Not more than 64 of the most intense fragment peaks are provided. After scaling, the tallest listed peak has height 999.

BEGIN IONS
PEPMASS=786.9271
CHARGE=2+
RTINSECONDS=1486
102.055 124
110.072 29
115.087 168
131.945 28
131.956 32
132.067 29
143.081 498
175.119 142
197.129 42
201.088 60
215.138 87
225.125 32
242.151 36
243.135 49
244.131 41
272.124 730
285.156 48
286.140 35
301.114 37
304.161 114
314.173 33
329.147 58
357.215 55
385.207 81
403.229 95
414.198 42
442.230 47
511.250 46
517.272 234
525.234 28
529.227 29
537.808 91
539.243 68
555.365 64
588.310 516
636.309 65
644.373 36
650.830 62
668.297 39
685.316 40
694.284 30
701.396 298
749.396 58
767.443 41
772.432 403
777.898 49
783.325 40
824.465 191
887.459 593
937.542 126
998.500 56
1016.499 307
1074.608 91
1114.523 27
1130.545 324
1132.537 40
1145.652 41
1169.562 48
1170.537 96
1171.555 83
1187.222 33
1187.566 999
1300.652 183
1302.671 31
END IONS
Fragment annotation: 175.12 (y_1+ +R), 555.37 (y_5+), 767.44 (y_7+ +PD), 824.47 (y_8+ +G), 937.54 (y_9+ +L), 1074.61 (y_10+ +H), 537.81 (y_10++), 1145.65 (y_11+ +A), 286.14 (b_3+ +AVD), 636.31 (b_7+), 749.40 (b_8+ +L), 110.07 (immonium H)
Putative peptide: AVDAAAHLGPDALPVR
Certainty: 90%
Could also be: nothing close
Mods: none
Chemical formula: C69H113N21O21
Calculated monoisotopic mass: 1571.8420 Da
Mass error: -1.5 ppm
Bonds covered: 8 of 15
Species: Akkermansia muciniphila
Stretches of unproven order: A1-D3, P10-D11, A12-V15
Further peaks fit a co-eluting peptide: AAELGNEDALANVER, charge 2, m/z 786.39; its peaks: 143.08 (b_2+), 272.12 (b_3+), 304.16 (y_2+), 385.21 (b_4+), 403.23 (y_3+), 442.23 (b_5+), 517.27 (y_4+), 588.31 (y_5+), 685.32 (b_7+), 701.40 (y_6+), 772.43 (y_7+), 887.46 (y_8+), 1016.50 (y_9+), 1130.55 (y_10+), 1187.57 (y_11+), 1300.65 (y_12+)

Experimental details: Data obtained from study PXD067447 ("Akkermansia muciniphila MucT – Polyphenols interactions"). The sample is from Akkermansia muciniphila ATCC BAA-835. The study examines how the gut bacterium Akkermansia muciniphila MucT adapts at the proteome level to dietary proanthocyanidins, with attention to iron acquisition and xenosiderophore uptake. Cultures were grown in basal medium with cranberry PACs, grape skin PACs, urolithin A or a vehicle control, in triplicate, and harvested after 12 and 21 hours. Conditions of this sample: strain: MucT (ATCC BAA-835); material: cells; medium: basal medium; treatment: vehicle control; time: 12 h. enzyme=trypsin. Fragmentation was carried out by HCD, with Orbitrap Exploris 480 as the instrument.